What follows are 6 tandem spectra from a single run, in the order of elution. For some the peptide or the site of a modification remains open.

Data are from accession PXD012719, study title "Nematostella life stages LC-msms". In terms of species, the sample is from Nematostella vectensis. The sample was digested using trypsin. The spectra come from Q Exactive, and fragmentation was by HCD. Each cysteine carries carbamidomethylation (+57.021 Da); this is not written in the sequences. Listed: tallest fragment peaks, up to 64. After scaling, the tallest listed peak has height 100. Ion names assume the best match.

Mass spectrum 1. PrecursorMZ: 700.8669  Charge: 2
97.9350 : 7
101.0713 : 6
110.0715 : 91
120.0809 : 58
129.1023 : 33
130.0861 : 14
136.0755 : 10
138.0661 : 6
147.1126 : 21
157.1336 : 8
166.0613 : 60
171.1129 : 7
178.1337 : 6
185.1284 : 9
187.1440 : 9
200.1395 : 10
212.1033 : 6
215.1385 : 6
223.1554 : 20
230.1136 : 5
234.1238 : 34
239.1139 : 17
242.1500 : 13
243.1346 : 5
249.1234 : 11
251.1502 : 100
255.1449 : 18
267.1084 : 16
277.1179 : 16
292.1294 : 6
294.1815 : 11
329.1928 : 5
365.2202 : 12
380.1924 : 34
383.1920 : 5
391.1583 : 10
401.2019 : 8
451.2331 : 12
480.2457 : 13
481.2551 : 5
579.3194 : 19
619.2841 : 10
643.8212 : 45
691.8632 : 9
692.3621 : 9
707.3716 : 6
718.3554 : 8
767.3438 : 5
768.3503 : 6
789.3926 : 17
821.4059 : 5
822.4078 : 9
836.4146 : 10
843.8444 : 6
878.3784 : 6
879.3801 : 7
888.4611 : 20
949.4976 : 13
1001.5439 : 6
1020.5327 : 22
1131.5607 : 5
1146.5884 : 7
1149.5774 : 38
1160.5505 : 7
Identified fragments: 251.15 b2, 110.07 H immonium, 120.08 F immonium, 643.82 y11++, 1149.58 y10, 380.19 b3, 129.10 y1-H2O, 1020.53 y9, 147.11 y1, 223.16 a2, 239.11 int HE-CO, 267.11 int HE, 130.09 y1-NH3, 480.25 y4, 949.50 y8, 451.23 b4, 365.22 y3, 294.18 y2, 836.41 y7, 185.13 int AL, 157.13 int AL-CO, 215.14 int LE-CO, 707.37 y6, 101.07 Q immonium, 1131.56 y10-H2O, 243.13 int LE
Proposed sequence: IHEALEQVDAFK via the M+1 peak, confident
Modified residues: none | Organism: Nematostella vectensis | Order taken from the database: Q7-V8

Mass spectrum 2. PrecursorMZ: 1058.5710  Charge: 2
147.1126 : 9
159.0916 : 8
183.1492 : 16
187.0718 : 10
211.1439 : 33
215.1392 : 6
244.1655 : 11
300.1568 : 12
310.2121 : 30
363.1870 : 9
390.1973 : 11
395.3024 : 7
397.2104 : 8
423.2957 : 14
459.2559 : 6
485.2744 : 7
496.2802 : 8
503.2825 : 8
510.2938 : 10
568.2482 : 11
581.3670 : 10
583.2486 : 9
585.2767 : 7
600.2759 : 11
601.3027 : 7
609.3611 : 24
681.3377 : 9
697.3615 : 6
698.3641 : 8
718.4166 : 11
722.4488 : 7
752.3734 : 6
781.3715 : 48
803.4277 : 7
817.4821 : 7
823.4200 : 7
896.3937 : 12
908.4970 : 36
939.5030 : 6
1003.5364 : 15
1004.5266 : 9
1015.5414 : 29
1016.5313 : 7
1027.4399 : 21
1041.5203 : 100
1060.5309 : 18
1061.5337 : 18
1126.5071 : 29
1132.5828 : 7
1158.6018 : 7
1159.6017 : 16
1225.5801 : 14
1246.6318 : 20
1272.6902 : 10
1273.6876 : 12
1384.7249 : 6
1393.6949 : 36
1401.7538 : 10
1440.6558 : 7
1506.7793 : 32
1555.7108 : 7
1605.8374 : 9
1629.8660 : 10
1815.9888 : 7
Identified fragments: 908.50 y16++, 1393.69 y12, 1506.78 y13, 310.21 int PLV, 609.36 b6, 1246.63 y11, 1003.54 y9, 423.30 int LPLV, 300.16 b3, 718.42 y6, 390.20 y3, 581.37 a6, 187.07 b2, 510.29 b5, 147.11 y1, 1605.84 y14, 503.28 y4, 397.21 b4, 1815.99 y16, 722.45 b7, 803.43 y14++, 1132.58 y10, 817.48 y7, 485.27 y4-H2O, 697.36 y12++
Proposed sequence: GELPLVIFNEGEVSKLNEK via the M+1 peak, confident
Modified residues: none | Organism: Nematostella vectensis | Order taken from the database: G1-E2, G11-E12, S14-K15, N17-E18

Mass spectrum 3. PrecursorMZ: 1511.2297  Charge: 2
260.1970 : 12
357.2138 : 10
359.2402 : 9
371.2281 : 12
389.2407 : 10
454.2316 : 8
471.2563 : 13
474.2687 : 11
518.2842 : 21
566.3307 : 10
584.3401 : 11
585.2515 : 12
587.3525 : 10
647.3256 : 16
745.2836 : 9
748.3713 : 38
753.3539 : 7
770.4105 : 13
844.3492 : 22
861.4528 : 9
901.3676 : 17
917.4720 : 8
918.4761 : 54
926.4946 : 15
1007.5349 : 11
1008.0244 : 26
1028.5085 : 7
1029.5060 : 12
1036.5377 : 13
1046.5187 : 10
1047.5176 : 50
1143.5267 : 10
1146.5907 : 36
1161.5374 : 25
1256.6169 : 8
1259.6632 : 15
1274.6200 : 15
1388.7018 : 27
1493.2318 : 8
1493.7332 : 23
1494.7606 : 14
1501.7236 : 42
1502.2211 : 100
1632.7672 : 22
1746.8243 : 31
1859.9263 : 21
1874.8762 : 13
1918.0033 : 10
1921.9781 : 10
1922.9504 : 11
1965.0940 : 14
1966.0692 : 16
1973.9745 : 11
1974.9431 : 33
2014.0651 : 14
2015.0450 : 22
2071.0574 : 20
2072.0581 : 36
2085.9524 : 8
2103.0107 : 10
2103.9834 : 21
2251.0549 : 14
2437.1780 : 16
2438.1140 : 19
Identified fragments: 1502.22 precursor-NH3++, 918.48 y8, 1047.52 y9, 1501.72 precursor-H2O++, 748.37 y6, 1146.59 y10, 1974.94 y17, 1746.82 y15, 1388.70 y12, 1161.54 b10, 1632.77 b14, 2103.98 y18, 1859.93 y16, 518.28 y4, 647.33 y5, 1274.62 b11, 1259.66 y11, 2251.05 y19, 770.41 b7, 471.26 b4, 1874.88 b16, 1029.51 b9-NH3, 371.23 y3-H2O, 260.20 y2, 584.34 b5, 357.21 b3, 1143.53 b10-H2O, 389.24 y3, 1046.52 b9, 566.33 b5-H2O, 2103.01 b18, 861.45 y7, 2085.95 b18-NH3, 454.23 b4-NH3, 917.47 b8, 1256.62 b11-H2O, 1028.51 b9-H2O
Proposed sequence: EKVNLGEFEDINEDEIVEGLTEEELK via the M+1 peak, confident
Modified residues: none | Organism: Nematostella vectensis | Order taken from the database: E1-V3, G6-E7, N12-D14, L25-K26

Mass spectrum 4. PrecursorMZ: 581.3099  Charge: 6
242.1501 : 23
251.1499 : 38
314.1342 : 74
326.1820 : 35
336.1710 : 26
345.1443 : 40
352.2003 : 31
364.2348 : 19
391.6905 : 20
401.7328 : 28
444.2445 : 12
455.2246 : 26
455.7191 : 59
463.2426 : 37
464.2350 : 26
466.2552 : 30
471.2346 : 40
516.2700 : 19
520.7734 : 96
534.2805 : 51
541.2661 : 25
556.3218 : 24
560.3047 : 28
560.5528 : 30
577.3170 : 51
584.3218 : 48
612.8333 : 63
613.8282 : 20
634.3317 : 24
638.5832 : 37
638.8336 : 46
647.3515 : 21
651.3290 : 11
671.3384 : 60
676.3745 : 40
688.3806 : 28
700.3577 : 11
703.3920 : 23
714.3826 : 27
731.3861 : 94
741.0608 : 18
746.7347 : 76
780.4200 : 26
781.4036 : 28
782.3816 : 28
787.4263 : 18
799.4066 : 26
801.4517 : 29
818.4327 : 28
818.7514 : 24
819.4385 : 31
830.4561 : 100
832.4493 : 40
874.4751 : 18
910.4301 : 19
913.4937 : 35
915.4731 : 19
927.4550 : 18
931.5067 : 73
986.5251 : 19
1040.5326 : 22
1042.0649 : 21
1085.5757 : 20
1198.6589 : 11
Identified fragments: 830.46 b7, 520.77 y9++, 731.39 b6, 746.73 y20+++, 314.13 int TPD, 931.51 b8, 612.83 y11++, 671.34 y6, 455.72 y8-NH3++, 534.28 y5, 577.32 y10++, 584.32 b5, 676.37 y18+++, 471.23 b4, 251.15 y2-H2O, 463.24 y4, 326.18 y3, 913.49 b8-H2O, 466.26 b8++, 782.38 y7-NH3, 714.38 y19+++, 336.17 y6++, 799.41 y7, 780.42 y21+++, 464.24 y8++, 556.32 a5, 818.75 y22+++, 703.39 a6, 242.15 int LQ, 1040.53 y9, 647.35 y17+++, 391.69 y7-NH3++, 364.23 int LHI, 910.43 y8-NH3, 927.46 y8
Proposed sequence: GYLHIFVTPDTPNSVVRDFVALLQQHAHGLH via the M+1 peak, probable
Modified residues: none | Organism: Nematostella vectensis | Order taken from the database: G1-H4, V15-V20, G29-H31

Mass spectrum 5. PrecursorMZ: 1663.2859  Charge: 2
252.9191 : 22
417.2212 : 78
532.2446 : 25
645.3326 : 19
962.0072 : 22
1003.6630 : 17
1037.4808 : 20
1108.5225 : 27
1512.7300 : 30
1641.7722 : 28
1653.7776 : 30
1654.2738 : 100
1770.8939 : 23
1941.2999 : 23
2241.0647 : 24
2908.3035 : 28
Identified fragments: 1654.27 precursor-NH3++ M+1, 417.22 y3, 1512.73 y12, 1653.78 precursor-NH3++, 1641.77 y13, 1108.52 y9, 532.24 y4, 1037.48 y8, 645.33 y5
Proposed sequence: ATSNVFAMFDQTQIQEFKEAFNMIDQNR via the M+2 peak, likely / ATSNVFAMFDQ[+0.9840]TQIQEFKEAFNMIDQNR via the M+1 peak, unlikely

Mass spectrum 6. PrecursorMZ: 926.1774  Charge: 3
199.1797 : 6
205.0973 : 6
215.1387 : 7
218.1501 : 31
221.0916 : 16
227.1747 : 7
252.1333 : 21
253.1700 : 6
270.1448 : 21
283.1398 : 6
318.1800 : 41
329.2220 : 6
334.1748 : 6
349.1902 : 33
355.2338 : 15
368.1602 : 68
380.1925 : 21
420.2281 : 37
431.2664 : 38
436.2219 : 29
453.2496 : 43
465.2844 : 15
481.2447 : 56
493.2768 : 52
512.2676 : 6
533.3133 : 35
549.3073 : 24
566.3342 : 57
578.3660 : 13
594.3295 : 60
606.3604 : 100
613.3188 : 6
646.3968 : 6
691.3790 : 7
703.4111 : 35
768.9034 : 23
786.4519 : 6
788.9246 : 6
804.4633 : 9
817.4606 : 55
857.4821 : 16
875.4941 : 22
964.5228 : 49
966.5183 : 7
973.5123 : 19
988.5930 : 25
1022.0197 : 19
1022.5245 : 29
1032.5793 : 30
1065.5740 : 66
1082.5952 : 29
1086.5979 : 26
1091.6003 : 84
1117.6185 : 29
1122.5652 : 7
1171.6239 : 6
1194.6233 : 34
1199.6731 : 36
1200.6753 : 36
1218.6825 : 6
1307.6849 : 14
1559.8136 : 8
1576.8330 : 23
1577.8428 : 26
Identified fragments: 606.36 int PPGQIL, 1091.60 y21++, 368.16 b3, 1065.57 y10, 594.33 b5, 566.33 a5, 481.24 b4, 817.46 y8, 493.28 int PPGQI, 964.52 y9, 453.25 a4, 318.18 int GFL, 431.27 int GFLL, 420.23 y4, 1200.68 b11 M+1, 1199.67 b11, 703.41 y7, 533.31 y5, 1194.62 y11, 349.19 y3, 218.15 y2, 1082.60 y21-H2O++, 1086.60 b10, 1577.84 y15 M+1, 1576.83 y15, 270.14 int PTA, 380.19 int PPGQ, 252.13 int PPG, 973.51 b9, 221.09 b2, 355.23 int QIL, 1559.81 y15-NH3, 691.38 b6, 227.17 int LL, 199.18 int LL-CO, 788.92 y15++, 646.40 y6, 512.27 int PTALE, 283.14 int PGQ, 205.10 int GF, 613.32 int PTALET
Proposed sequence: YGFLLPPGQILPTALETFNGIIAMAK via the M+1 peak, confident
Modified residues: none | Organism: Nematostella vectensis | Order taken from the database: Y1-G2, P7-Q9, P12-L15, A25-K26